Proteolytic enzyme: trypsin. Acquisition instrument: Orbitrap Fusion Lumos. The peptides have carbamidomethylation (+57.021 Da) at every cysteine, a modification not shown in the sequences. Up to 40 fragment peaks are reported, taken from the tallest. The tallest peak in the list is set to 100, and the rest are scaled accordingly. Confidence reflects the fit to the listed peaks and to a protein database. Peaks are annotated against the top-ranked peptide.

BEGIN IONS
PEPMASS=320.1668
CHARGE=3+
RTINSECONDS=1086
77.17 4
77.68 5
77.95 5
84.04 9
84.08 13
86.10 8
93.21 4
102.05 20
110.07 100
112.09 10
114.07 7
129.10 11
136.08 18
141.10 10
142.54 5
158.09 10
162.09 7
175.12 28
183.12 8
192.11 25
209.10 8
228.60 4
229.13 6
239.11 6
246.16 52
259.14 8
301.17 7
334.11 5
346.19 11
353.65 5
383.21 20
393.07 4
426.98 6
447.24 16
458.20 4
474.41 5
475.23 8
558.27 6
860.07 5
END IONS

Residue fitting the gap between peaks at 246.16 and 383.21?
The interval measures 137.05 and matches histidine (H), residue mass 137.06.

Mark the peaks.
175.12 -> y1 +R, 246.16 -> y2 +A, 383.21 -> y3 +H, 192.11 -> y3^2+, 162.09 -> y4^3+ +T, 183.12 -> b1 +(+26)-R, 346.19 -> b2 +Y, 475.23 -> b3 +E, 158.09 -> y1-NH3, 229.13 -> y2-NH3, 458.20 -> b3-NH3, 558.27 -> b4-H2O, 447.24 -> a3, 209.10 -> internal-HA, 239.11 -> internal-TH, 84.04 -> imm. E-H2O, 102.05 -> imm. E, 110.07 -> imm. H, 112.09 -> imm. R-NH3, 136.08 -> imm. Y

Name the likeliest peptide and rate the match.
1. (+26)-RYETHAR | highly likely